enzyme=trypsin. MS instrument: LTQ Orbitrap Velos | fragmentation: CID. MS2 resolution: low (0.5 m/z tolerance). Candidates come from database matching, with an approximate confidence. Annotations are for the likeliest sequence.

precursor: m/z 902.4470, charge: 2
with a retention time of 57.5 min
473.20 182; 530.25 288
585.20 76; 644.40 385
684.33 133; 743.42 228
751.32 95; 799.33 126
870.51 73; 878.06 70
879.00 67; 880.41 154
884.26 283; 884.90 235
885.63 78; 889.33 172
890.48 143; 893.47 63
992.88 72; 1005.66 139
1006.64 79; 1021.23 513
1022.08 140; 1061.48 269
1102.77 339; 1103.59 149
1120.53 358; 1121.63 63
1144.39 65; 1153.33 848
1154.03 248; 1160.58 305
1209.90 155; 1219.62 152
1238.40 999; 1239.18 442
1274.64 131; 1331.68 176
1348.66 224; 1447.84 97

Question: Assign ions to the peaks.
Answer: y5 473.20, y6 530.25, y7 644.40, y8 743.42, y10 1005.66, y11 1120.53, y12 1219.62, y13 1348.66, y14 1447.84, b6 585.20, b7 684.33, b8 799.33, b10 1061.48, b11 1160.58, b12 1274.64, b13 1331.68, y9-NH3 889.33, b9-H2O 880.41, a9 870.51, parent-H2O++ 893.47, y10 iso1 1006.64, y11 iso1 1121.63

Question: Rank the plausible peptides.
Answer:
1. DAGLVEVDVYVNGPGSGR [very high, 99%]

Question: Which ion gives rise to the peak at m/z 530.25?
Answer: m/z 530.25 = y6; the last 6 residues (GPGSGR), charge 1+.

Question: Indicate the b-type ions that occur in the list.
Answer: b6, b7, b8, b10, b11, b12 and b13.